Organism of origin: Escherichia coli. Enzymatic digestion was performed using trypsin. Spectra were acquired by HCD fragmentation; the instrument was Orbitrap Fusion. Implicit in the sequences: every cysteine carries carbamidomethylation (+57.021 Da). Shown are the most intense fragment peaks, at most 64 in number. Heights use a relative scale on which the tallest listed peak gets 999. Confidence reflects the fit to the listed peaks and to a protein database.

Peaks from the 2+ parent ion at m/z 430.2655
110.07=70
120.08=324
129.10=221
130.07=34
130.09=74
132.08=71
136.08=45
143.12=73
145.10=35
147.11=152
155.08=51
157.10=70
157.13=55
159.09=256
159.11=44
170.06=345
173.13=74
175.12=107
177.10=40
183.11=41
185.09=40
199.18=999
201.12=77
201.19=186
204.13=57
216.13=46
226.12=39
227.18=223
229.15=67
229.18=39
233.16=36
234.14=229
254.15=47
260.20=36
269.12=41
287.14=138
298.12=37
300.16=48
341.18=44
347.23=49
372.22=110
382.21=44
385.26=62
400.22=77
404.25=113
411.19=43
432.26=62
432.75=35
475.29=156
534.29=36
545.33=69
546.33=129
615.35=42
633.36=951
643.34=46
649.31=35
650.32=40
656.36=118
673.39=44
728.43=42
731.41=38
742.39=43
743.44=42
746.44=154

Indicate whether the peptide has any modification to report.
No, there is none to report.

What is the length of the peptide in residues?
Its length is 9 residues.

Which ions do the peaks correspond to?
m/z 129.10: y1-H2O
m/z 130.09: y1-NH3
m/z 147.11: y1
m/z 173.13: internal LS-CO
m/z 183.11: internal LS-H2O
m/z 199.18: a2
m/z 201.12: internal LS
m/z 216.13: y2-H2O
m/z 227.18: b2
m/z 234.14: y2
m/z 287.14: internal SAAG
m/z 347.23: y3
m/z 404.25: y4
m/z 475.29: y5
m/z 546.33: y6
m/z 615.35: y7-H2O
m/z 633.36: y7
m/z 728.43: y8-H2O
m/z 746.44: y8

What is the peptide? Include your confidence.
LLSAAGLSK (99%)

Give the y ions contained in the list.
y1, y2, y3, y4, y5, y6, y7 and y8.